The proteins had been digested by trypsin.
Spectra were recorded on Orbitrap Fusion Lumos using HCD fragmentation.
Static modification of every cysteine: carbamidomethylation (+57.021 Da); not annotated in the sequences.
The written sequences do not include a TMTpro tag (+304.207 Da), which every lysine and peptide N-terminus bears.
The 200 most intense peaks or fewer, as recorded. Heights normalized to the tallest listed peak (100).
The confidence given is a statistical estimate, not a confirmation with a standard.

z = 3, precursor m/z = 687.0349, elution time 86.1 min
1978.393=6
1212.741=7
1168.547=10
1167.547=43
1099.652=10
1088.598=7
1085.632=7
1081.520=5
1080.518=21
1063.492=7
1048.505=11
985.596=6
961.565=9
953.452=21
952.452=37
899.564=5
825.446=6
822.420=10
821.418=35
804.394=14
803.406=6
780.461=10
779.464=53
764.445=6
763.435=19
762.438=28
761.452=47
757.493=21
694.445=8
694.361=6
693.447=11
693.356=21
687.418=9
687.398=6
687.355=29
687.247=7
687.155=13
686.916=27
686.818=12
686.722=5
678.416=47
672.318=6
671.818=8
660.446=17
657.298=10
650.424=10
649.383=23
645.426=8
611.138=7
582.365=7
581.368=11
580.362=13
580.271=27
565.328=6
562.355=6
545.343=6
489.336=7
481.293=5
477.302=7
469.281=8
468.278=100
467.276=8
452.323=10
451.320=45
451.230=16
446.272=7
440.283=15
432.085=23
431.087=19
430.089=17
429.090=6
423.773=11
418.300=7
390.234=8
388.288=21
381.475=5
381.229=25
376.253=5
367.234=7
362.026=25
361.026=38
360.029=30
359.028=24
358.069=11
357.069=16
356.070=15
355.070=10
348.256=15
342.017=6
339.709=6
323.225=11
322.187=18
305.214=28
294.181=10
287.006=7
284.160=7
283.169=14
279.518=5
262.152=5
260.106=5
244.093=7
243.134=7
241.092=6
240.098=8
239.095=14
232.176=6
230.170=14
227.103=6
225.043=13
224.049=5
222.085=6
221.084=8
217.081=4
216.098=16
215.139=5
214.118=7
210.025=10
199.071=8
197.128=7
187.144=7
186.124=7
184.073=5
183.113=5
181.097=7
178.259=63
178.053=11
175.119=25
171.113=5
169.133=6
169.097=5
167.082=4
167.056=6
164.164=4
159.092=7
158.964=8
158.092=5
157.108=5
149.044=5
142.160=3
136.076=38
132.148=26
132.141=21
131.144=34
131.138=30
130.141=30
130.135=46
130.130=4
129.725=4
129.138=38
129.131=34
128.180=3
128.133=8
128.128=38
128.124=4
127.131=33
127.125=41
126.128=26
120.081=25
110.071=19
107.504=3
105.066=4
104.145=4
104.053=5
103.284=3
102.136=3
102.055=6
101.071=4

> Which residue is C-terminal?
That is arginine (R).

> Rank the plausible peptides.
YPLTISQMQIEEFR
Estimated confidence: 0.99

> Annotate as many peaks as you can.
mz,ion
101.071,imm(Q)
102.055,imm(E)
104.053,imm(M)
120.081,imm(F)
126.128,tag reporter
127.125,tag reporter
127.131,tag reporter
128.124,tag reporter
128.128,tag reporter
128.133,tag reporter
129.131,tag reporter
129.138,tag reporter
130.130,tag reporter
130.135,tag reporter
130.141,tag reporter
131.138,tag reporter
131.144,tag reporter
132.141,tag reporter
132.148,tag reporter
136.076,imm(Y)
157.108,y1-H2O
158.092,y1-NH3
175.119,y1
305.214,whole tag
322.187,y2
440.283,a1
451.230,y3
468.278,b1
469.281,b1 M+1
565.328,b2
580.271,y4
650.424,a3
678.416,b3
693.356,y5
694.361,y5 M+1
761.452,b4-H2O
779.464,b4
780.461,b4 M+1
803.406,y6-H2O
804.394,y6-NH3
821.418,y6
822.420,y6 M+1
952.452,y7
953.452,y7 M+1
961.565,b6-H2O
1063.492,y8-NH3
1080.518,y8
1081.520,y8 M+1
1167.547,y9
1168.547,y9 M+1